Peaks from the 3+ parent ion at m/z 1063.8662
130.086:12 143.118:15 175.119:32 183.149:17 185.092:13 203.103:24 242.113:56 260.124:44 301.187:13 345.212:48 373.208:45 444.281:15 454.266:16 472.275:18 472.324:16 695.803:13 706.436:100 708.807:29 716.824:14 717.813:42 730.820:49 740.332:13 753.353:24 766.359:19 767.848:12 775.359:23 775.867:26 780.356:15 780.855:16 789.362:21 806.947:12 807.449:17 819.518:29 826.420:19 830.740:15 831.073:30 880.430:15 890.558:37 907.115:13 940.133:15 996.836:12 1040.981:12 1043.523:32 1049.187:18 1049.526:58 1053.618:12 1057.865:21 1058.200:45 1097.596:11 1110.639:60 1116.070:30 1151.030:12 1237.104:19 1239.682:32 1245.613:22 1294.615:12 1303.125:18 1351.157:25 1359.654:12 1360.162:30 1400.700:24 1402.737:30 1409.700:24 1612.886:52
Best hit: TTGIVLDSGDGVSHTVPIYEGYALPHAILR, carrying a calcium ion in place of two protons (+37.947 Da) at an undetermined site
Confidence in the match: 90%
Precursor neutral mass: 3188.577 Da
Ion assignments:
mz,ion
706.436,y(6)+
1110.639,y(10)+
242.113,b(3)-H2O+
1612.886,y(14)+
730.820,b(15)-H2O++
345.212,y(6)-NH3++
1058.200,prec-NH3+++
373.208,b(4)+
260.124,b(3)+
890.558,y(8)+
1239.682,y(11)+
175.119,y(1)+
1402.737,y(12)+
1360.162,b(26)++ isotope
819.518,y(7)+
1351.157,y(25)-NH3++
1400.700,y(26)-NH3++
203.103,b(2)+
1245.613,y(23)++
789.362,b(16)++
1057.865,prec-H2O+++
826.420,b(9)-H2O+
1237.104,y(23)-NH3++
472.275,b(5)+
1303.125,y(24)++
807.449,y(14)++ isotope
454.266,b(5)-H2O+
472.324,y(4)+
780.855,b(16)-H2O++ isotope
444.281,a(5)+
780.356,b(16)-H2O++
185.092,b(2)-H2O+
806.947,y(14)++
1359.654,b(26)++
1294.615,y(24)-NH3++
1053.618,y(9)+

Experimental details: The sample was digested using trypsin. These spectra were measured on Orbitrap Fusion.